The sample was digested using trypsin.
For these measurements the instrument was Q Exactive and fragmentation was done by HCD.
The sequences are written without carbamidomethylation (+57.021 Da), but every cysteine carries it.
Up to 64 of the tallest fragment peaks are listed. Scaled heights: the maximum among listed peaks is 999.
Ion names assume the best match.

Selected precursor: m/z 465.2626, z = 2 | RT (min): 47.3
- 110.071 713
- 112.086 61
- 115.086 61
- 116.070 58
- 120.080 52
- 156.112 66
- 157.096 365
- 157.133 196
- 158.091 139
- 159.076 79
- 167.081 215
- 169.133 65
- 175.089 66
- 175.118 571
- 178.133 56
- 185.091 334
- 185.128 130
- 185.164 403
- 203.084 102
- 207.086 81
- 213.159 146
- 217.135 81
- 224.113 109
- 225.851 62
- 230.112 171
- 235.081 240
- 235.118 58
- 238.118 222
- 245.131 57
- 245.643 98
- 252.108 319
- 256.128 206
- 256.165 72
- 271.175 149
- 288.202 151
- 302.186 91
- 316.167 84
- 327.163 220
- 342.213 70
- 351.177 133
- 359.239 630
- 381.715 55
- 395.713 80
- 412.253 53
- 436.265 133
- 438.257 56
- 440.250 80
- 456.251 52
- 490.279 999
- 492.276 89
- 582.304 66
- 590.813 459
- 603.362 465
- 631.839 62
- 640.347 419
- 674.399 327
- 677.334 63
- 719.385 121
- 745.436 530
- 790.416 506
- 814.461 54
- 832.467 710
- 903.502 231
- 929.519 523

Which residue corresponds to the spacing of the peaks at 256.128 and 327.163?
A gap of 71.035 fits alanine (A), residue mass 71.037.

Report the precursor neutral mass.
(m/z − 1.00728) × 2 = 928.511 Da.

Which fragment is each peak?
490.279 = y4, 832.467 = y8, 359.239 = y3, 175.118 = y1, 745.436 = y7, 929.519 = parent, 603.362 = y5, 157.096 = a2, 185.091 = b2, 674.399 = y6, 238.118 = b3-H2O, 327.163 = b4, 167.081 = b2-H2O, 256.128 = b3, 157.133 = internal AL-CO, 230.112 = internal SAA, 288.202 = y2, 271.175 = y2-NH3, 158.091 = y1-NH3, 185.128 = internal AL, 203.084 = internal MA, 245.643 = y4++, 302.186 = y5++, 316.167 = internal ALM, 217.135 = internal LM-CO, 440.250 = b5, 159.076 = internal SA, 256.165 = internal AAL, 342.213 = y3-NH3, 175.089 = internal MA-CO, 112.086 = immonium R-NH3, 245.131 = internal LM, 814.461 = y8-H2O, 412.253 = a5

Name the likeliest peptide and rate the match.
PSAALMALR (0.99)